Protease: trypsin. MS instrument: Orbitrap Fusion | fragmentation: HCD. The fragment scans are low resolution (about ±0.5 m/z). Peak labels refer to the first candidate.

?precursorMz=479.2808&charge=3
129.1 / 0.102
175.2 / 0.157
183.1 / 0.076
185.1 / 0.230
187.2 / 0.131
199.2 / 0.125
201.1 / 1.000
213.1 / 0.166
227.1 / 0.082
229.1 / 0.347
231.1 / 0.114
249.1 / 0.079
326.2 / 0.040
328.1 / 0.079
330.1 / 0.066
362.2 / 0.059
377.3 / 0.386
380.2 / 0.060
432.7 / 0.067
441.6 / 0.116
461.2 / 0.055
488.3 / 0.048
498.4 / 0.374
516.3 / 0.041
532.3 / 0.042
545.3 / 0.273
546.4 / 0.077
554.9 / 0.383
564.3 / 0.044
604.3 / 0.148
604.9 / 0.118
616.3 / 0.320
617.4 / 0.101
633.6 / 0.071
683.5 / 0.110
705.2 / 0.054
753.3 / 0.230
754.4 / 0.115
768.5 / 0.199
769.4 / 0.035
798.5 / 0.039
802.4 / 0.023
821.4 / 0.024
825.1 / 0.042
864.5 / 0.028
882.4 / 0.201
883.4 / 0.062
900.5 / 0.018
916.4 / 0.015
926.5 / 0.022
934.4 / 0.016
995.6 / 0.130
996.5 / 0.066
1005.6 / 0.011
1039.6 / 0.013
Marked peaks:
| m/z | ion |
|---|---|
| 175.2 | y1 +R |
| 488.3 | y4 +TVI |
| 545.3 | y5 +G |
| 616.3 | y6 +A |
| 753.3 | y7 +H |
| 377.3 | y7++ |
| 882.4 | y8 +E |
| 441.6 | y8++ |
| 995.6 | y9 +L |
| 498.4 | y9++ |
| 554.9 | y10++ +I |
| 604.3 | y11++ +V |
| 229.1 | b2 +DL |
| 328.1 | b3 +V |
| 683.5 | b6 +ILE |
| 864.5 | y8-H2O |
| 802.4 | b7-H2O |
| 516.3 | b10-H2O++ |
| 201.1 | a2 |
| 546.4 | y5 M+1 |
| 617.4 | y6 M+1 |
| 754.4 | y7 M+1 |
| 883.4 | y8 M+1 |
| 996.5 | y9 M+1 |
Top hit: DLVILEHAGTVIR (very strong, 99%)
Mods: none | Theoretical neutral mass: 1434.8195 Da | Precursor error: +0.8 ppm | Share of listed intensity explained: 68% | Order taken from the database: D1-L2, T10-I12